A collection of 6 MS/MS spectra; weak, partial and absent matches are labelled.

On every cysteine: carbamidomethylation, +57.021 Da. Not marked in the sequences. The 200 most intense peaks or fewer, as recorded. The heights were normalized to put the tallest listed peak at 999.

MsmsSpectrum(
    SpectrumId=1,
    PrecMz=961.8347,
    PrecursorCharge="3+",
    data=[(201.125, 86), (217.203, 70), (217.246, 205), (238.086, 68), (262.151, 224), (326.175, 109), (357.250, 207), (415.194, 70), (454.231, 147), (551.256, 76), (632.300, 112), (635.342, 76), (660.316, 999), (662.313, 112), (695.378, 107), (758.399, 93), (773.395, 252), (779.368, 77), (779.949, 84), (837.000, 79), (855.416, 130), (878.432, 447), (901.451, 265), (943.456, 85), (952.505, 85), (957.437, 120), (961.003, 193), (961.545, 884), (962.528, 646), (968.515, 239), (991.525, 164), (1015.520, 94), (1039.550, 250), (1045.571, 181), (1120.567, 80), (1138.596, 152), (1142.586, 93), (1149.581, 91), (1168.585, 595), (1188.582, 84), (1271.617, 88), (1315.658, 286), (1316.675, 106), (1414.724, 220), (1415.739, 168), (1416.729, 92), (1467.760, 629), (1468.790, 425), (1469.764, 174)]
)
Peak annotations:
660.316: y5
773.395: y6
855.416: b7
901.451: y7
968.515: b8
1039.550: b9
1142.586: y9
1168.585: b10
1271.617: y10
1315.658: b11
1414.724: b12
1415.739: b12 isotope
1467.760: y12
Sequence: FIHSLQELAEFVPVEQLQIPDCIR as its M+2 isotope
Assignment confidence: 90%
Could also be: none
Chemical formula: C131H205N33O38S; Intensity explained: 41%; Organism: Danio rerio

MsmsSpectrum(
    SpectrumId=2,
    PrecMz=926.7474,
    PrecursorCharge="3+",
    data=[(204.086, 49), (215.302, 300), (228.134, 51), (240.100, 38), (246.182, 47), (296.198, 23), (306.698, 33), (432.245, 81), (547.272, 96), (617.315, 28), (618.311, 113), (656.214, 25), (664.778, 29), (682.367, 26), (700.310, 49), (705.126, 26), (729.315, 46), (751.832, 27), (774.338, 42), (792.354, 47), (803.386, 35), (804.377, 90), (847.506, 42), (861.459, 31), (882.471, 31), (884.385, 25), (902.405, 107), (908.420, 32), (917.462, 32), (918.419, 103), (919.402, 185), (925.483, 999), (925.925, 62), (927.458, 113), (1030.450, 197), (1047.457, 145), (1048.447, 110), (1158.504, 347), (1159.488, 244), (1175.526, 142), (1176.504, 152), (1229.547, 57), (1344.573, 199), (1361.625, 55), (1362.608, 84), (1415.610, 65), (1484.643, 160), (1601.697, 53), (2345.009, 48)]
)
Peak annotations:
228.134: internal VQ
246.182: y2
432.245: y4
547.272: y5
618.311: y6
751.832: b13++
774.338: b6
792.354: b14-H2O++
804.377: y8
884.385: b7-H2O
902.405: b7
918.419: y9
1030.450: b8
1047.457: y10
1158.504: b9
1175.526: y11
1229.547: b10
1344.573: b11
1361.625: y13
1415.610: b12
1484.643: b13-H2O
1601.697: b14
2345.009: b21
Sequence: FPDREEQQQADASVQENGEAN[+0.9840]GEVK as its M+2 isotope
Assignment confidence: 90%
Could also be: none
Chemical formula: C113H174N34O48; Intensity explained: 45%; Organism: Danio rerio

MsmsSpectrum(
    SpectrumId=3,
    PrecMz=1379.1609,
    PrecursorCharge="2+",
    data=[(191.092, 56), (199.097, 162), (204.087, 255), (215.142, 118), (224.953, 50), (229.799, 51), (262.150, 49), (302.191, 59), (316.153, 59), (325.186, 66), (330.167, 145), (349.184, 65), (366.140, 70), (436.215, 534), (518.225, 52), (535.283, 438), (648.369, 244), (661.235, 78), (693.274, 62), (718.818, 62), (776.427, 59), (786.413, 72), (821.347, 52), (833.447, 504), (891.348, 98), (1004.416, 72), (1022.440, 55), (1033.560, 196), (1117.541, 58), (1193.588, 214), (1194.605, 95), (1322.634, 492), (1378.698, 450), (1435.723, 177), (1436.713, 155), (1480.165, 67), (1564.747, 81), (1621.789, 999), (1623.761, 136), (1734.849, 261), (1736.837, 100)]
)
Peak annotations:
215.142: b2
262.150: y2
316.153: internal DLS
330.167: b3
349.184: y3
436.215: y4
535.283: y5
648.369: y6
776.427: y7
833.447: y8
1004.416: b9-H2O
1022.440: b9
1033.560: y10
1193.588: y11
1322.634: y12
1435.723: y13
1564.747: y14
1621.789: y15
1734.849: y16
Sequence: TIDLSDDDFLGELECSLGQIVSSSR as its M+1 isotope
Assignment confidence: 99%
Could also be: none
Chemical formula: C115H186N30O46S; Intensity explained: 67%; Organism: Danio rerio

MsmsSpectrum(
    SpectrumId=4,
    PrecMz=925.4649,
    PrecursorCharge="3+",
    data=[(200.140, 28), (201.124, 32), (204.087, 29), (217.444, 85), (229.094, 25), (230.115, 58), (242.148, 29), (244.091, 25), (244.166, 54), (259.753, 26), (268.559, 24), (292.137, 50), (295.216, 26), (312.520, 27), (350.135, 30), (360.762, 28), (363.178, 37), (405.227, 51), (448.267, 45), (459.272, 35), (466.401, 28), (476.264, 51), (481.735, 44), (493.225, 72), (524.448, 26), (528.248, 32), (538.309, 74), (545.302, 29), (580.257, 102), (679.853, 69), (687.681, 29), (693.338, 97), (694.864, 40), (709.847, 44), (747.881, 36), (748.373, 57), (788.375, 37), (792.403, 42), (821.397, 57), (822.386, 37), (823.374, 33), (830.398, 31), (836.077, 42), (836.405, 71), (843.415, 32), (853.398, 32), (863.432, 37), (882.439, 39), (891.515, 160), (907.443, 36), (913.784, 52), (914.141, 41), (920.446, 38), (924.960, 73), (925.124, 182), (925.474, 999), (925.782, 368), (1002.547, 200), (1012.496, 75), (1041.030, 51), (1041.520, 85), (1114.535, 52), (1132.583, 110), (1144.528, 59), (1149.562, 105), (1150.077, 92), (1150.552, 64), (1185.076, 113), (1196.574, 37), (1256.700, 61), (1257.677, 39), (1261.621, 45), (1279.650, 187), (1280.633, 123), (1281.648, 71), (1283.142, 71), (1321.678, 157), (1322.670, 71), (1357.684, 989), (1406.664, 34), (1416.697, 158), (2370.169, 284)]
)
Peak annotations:
201.124: internal LS
244.091: internal NE
363.178: internal PGHA
405.227: b4
448.267: a5
476.264: b5
481.735: b10++
493.225: y5
580.257: y6
693.338: y7
747.881: y14++
748.373: b15-H2O++
792.403: y8
821.397: y15++
836.077: y24+++
836.405: y24+++ isotope
1002.547: y10
1041.030: b20++
1132.583: b12
1149.562: y22++
1185.076: y23++
1261.621: b13-H2O
1279.650: b13
1357.684: y13
1416.697: b14
Sequence: LPGHAGSVNEVAFHPEEPIVLSGSSDK as its M+1 isotope
Assignment confidence: 90%
Could also be: none
Chemical formula: C122H189N33O41; Intensity explained: 38%; Organism: Danio rerio

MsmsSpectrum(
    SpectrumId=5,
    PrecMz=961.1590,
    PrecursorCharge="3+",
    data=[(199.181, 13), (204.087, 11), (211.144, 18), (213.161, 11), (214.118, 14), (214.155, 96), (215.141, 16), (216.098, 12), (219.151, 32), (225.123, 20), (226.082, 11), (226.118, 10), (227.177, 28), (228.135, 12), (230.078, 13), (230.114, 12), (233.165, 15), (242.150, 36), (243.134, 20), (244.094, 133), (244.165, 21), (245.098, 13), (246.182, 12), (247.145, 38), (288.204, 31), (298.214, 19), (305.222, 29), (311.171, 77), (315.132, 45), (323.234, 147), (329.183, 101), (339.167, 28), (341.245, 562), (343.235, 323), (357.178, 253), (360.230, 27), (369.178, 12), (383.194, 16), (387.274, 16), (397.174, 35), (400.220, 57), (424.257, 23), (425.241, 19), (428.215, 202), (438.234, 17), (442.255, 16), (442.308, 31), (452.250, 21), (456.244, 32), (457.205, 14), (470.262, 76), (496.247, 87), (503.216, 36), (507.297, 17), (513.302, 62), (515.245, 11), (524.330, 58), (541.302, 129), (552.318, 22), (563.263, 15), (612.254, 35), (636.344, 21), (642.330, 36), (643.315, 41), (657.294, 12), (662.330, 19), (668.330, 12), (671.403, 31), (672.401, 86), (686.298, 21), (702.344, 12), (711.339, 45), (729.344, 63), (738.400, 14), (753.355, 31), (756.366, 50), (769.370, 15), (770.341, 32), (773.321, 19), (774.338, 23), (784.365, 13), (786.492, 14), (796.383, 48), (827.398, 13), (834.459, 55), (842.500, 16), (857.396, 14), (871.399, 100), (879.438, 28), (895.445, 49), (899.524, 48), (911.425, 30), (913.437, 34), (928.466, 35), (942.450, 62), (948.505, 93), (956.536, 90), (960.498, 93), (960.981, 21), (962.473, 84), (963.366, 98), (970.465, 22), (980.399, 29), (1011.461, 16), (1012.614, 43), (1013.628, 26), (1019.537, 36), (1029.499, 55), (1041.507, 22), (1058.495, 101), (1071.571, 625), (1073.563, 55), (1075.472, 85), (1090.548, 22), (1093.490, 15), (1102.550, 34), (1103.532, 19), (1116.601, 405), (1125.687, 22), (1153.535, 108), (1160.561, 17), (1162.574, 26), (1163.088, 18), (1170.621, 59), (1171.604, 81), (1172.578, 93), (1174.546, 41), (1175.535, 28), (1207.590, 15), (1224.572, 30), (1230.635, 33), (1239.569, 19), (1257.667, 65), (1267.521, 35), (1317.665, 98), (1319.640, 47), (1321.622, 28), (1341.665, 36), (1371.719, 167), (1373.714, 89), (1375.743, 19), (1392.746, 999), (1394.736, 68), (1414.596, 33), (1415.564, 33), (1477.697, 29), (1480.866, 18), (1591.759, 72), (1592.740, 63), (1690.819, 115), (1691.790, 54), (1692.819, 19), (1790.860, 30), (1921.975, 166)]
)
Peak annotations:
216.098: a3
226.082: b3-H2O
228.135: internal GGL
230.078: internal N[+0.9840]GG
244.094: b3
245.098: b3 isotope
246.182: y2
298.214: internal AII
329.183: a4
339.167: b4-H2O
343.235: y3
357.178: b4
400.220: internal VNSV
425.241: internal EVPV
442.308: y4
452.250: b5-H2O
456.244: internal PVTSA
470.262: b5
513.302: a6
541.302: b6
642.330: internal PVTSAW
672.401: y6
842.500: y8
899.524: y9
956.536: y10
970.465: y19-NH3++
1071.571: y11
1162.574: y23-NH3++
1257.667: y13
1371.719: y14
Sequence: GDAIIAPVTSAWNDVNSVN[+0.9840]GGGLTEVPVK
Assignment confidence: 90%
Could also be: none
Chemical formula: C126H201N33O44; Intensity explained: 27%; Organism: Danio rerio

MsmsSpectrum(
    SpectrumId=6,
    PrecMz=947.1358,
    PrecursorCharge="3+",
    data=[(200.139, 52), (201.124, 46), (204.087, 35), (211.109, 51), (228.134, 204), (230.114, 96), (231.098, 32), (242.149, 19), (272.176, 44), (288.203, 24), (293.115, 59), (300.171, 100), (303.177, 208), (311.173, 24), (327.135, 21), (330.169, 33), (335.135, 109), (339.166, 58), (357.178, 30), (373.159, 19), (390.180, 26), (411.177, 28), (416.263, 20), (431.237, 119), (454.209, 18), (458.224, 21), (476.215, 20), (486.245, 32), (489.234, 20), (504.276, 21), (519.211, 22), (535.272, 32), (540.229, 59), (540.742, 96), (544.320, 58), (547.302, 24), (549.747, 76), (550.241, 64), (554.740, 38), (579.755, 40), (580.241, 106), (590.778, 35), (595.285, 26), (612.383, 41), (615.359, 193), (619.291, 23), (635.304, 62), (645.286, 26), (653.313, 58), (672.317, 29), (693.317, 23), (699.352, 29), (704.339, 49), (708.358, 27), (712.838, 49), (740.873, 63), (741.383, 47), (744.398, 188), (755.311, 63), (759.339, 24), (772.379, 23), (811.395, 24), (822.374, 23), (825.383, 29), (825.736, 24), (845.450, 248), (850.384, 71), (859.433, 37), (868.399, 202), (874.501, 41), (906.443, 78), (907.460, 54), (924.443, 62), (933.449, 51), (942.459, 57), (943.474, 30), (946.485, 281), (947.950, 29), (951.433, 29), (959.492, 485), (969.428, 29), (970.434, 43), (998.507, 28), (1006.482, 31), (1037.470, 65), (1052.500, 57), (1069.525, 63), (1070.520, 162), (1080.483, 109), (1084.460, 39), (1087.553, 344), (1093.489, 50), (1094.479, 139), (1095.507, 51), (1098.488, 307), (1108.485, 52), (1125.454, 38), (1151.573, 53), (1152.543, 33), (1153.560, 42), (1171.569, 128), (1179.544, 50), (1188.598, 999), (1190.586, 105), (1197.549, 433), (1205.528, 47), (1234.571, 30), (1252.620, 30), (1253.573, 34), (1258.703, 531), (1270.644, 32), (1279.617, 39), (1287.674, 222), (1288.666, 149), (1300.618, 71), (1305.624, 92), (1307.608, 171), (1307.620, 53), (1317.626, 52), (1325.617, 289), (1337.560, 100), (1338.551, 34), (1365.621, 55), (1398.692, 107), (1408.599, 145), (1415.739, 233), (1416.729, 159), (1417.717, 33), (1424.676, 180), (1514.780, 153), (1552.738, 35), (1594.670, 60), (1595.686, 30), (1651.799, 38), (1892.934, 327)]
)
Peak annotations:
200.139: internal VQ-CO
201.124: internal VT
228.134: internal VQ
230.114: internal TQ
231.098: internal TE
242.149: internal QI
303.177: y3
330.169: internal TEV
339.166: internal EVQ-H2O
357.178: internal EVQ
411.177: b3
431.237: y4
458.224: internal ESQI
476.215: b8-H2O++
535.272: y10-H2O++
540.229: b4
540.742: b9-H2O++
544.320: y5
549.747: b9++
590.778: b10-NH3++
615.359: y6
699.352: y13-H2O++
704.339: b12-NH3++
708.358: y13++
712.838: b12++
744.398: y7
755.311: b6
845.450: y8
850.384: b7-H2O
868.399: b7
942.459: y9-NH3
951.433: b8-H2O
959.492: y9
969.428: b8
1069.525: y10-H2O
1070.520: y10-NH3
1080.483: b9-H2O
1087.553: y10
1098.488: b9
1171.569: y11-NH3
1179.544: b10-H2O
1188.598: y11
1197.549: b10
1270.644: y12-NH3
1287.674: y12
1307.608: b11-H2O
1325.617: b11
1398.692: y13-NH3
1415.739: y13
1424.676: b12
1514.780: y14
1552.738: b13
1651.799: b14
Sequence: AW[+15.9949]HESQITEVQVQVTQNTEALQGAR
Assignment confidence: 65%
Could also be: none of these (prob. 35%)

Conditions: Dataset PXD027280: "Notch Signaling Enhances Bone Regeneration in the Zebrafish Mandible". The origin of the sample is Danio rerio. The study asks how Notch signaling affects bone regeneration after mandibular injury in zebrafish, using pharmacological Notch inhibition and conditional transgenic Notch stimulation. Proteomics of the regenerating mandible tissue was used to examine how Notch shapes the metabolic landscape of the callus. The digest was prepared with trypsin. The mass spectrometer was Q Exactive HF. Where isotope peaks gave a fragment's charge, it was converted to its singly charged m/z.